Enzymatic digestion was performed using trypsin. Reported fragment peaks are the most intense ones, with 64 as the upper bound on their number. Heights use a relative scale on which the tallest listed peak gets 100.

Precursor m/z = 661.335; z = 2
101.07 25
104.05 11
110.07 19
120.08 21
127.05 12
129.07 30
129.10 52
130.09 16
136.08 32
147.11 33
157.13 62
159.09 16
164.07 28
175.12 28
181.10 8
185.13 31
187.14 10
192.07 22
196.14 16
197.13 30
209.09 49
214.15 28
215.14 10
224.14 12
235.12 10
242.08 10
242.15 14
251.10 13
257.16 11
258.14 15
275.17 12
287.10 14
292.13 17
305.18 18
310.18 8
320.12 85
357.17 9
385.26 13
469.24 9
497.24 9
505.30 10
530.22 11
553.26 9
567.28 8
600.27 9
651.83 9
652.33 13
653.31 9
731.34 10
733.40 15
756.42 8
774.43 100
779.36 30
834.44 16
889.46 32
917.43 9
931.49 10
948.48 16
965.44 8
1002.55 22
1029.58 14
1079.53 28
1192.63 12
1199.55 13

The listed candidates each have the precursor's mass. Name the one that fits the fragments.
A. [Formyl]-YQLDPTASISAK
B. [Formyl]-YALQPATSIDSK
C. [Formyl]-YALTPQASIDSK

A, [Formyl]-YQLDPTASISAK. Number of matched b and y ions: 8 for A, 2 for B and 2 for C.

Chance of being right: 85%
Peak annotations: 147.11: y1 +K, 305.18: y3 +SA, 505.30: y5 +SI, 774.43: y8 +PTA, 889.46: y9 +D, 1002.55: y10 +L, 192.07: b1 +[Formyl]-Y, 320.12: b2 +Q, 129.10: y1-H2O, 130.09: y1-NH3, 756.42: y8-H2O, 530.22: b4-H2O, 164.07: a1, 292.13: a2, 652.33: precursor-H2O^2+, 357.17: int QLD, 101.07: imm Q, 136.08: imm Y